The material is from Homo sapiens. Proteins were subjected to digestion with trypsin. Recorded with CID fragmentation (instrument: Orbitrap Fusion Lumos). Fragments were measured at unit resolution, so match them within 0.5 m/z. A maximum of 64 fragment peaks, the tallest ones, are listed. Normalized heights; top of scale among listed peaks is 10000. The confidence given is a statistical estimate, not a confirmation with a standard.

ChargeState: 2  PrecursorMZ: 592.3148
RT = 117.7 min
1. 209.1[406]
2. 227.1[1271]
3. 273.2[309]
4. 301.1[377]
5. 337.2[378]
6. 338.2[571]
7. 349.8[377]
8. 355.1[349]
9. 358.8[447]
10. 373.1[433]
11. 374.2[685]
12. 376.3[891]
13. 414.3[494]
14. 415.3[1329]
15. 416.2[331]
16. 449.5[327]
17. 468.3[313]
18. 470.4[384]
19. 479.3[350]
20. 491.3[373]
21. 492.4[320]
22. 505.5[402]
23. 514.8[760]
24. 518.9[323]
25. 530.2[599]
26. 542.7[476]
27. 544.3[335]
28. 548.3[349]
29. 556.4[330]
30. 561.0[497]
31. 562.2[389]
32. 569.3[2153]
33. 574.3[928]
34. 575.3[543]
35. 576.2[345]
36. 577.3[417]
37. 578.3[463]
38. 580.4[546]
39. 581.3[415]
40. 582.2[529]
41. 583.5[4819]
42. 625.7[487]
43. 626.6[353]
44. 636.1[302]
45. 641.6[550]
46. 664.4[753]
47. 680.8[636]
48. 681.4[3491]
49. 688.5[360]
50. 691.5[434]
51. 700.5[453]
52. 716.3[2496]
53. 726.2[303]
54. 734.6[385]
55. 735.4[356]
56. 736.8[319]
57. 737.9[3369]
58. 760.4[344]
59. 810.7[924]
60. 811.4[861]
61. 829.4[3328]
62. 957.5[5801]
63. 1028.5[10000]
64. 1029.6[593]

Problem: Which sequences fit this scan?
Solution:
1) [TMT6plex]-WNWLQAH 99%

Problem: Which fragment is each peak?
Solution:
209.1: y2-H2O
227.1: y2
337.2: y3-H2O
338.2: y3-NH3
355.1: y3
468.3: y4
530.2: b2
583.5: p-H2O²⁺
716.3: b3
811.4: b4-H2O
829.4: b4
957.5: b5
1028.5: b6
1029.6: b6 iso1

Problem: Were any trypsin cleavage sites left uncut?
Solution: No site was missed.

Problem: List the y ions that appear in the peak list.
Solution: y2, y3 and y4.

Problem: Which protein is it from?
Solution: KAT8 regulatory NSL complex subunit 1 (KANSL1, Q7Z3B3), residues 449 to 455.